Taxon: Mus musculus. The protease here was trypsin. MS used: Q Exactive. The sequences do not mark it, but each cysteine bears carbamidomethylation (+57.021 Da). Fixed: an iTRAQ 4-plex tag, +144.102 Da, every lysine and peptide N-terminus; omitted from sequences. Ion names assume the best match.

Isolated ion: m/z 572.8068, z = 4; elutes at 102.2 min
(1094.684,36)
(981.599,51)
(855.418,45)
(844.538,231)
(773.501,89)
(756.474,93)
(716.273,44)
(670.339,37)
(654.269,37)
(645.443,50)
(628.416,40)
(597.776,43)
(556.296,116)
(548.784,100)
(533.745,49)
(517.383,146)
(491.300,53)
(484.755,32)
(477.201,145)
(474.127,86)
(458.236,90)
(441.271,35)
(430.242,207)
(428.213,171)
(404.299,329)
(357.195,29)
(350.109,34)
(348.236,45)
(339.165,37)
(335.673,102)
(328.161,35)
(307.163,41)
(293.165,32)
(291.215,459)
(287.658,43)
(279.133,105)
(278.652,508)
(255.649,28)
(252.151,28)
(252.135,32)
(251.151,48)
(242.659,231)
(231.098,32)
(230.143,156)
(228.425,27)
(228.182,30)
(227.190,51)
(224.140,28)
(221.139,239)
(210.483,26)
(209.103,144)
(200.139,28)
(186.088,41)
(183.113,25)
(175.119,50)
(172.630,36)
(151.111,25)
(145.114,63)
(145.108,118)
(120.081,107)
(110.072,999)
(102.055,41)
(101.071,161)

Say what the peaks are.
m/z 291.215: y1 +K
m/z 404.299: y2 +L
m/z 517.383: y3 +L
m/z 645.443: y4 +Q
m/z 773.501: y5 +Q
m/z 844.538: y6 +A
m/z 981.599: y7 +H
m/z 491.300: y7^2+
m/z 1094.684: y8 +L
m/z 151.111: b1^2+ +R
m/z 654.269: b4 +AS[+79.9663]D
m/z 477.201: b8^2+
m/z 533.745: b9^2+ +I
m/z 597.776: b10^2+ +Q
m/z 628.416: y4-NH3
m/z 756.474: y5-NH3
m/z 441.271: b3-H3PO4
m/z 221.139: b3-H3PO4^2+
m/z 556.296: b4-H3PO4
m/z 278.652: b4-H3PO4^2+
m/z 307.163: b5-H3PO4^2+
m/z 670.339: b6-H3PO4
m/z 335.673: b6-H3PO4^2+
m/z 855.418: b8-H3PO4
m/z 428.213: b8-H3PO4^2+
m/z 484.755: b9-H3PO4^2+
m/z 548.784: b10-H3PO4^2+
m/z 186.088: internal-AN
m/z 209.103: internal-HA
m/z 251.151: internal-LH
m/z 328.161: internal-AQQ
m/z 101.071: immonium Q
m/z 110.072: immonium H
m/z 145.108: whole tag

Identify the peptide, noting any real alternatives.
  RAS[+79.9663]DGGANIQLHAQQLLK: 0.99

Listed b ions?
b1, b4, b8, b9 and b10.

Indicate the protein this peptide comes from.
Serine/threonine-protein kinase SIK3 (Sik3, Q6P4S6), residues 549 to 566.